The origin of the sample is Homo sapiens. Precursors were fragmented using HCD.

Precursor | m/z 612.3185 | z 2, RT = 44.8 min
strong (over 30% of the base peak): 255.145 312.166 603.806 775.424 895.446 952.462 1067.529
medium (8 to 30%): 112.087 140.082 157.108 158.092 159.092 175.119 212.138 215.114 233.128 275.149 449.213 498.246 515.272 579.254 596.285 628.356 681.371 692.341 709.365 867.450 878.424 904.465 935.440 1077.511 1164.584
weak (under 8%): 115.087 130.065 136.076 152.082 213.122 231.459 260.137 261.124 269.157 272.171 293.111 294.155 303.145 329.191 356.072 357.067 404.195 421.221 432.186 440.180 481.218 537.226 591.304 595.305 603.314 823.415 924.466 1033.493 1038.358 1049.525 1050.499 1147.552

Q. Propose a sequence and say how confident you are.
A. RYEFLWGPR
Match probability: 99%

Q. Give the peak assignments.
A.
m/z 112.087: Imm-R-17
m/z 136.076: Imm-Y
m/z 157.108: y1-18
m/z 158.092: y1-17
m/z 159.092: Imm-W
m/z 175.119: y1
m/z 255.145: y2-17
m/z 272.171: y2
m/z 293.111: internal YE
m/z 303.145: b2-17
m/z 312.166: y3-17
m/z 329.191: y3
m/z 421.221: a3
m/z 432.186: b3-17
m/z 440.180: internal YEF
m/z 449.213: b3
m/z 498.246: y4-17
m/z 515.272: y4
m/z 579.254: b4-17
m/z 596.285: b4
m/z 603.314: precursor-18^2
m/z 603.806: precursor-17^2
m/z 628.356: y5
m/z 681.371: a5
m/z 692.341: b5-17
m/z 709.365: b5
m/z 775.424: y6
m/z 867.450: a6
m/z 878.424: b6-17
m/z 895.446: b6
m/z 904.465: y7
m/z 924.466: a7
m/z 935.440: b7-17
m/z 952.462: b7
m/z 1049.525: b8
m/z 1050.499: y8-17
m/z 1067.529: y8

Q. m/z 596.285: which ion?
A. The ion at m/z 596.285 is b4, corresponding to the first 4 residues (RYEF), charge 1+.

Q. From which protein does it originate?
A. Melanoma-associated antigen 1 (MAGEA1, P43355), residues 261 to 269 (not unique: other genes encoding it, 8).

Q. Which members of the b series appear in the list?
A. b3, b4, b5, b6, b7 and b8.

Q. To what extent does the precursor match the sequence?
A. Error in ppm: -1.9 (calculated m/z 612.3196).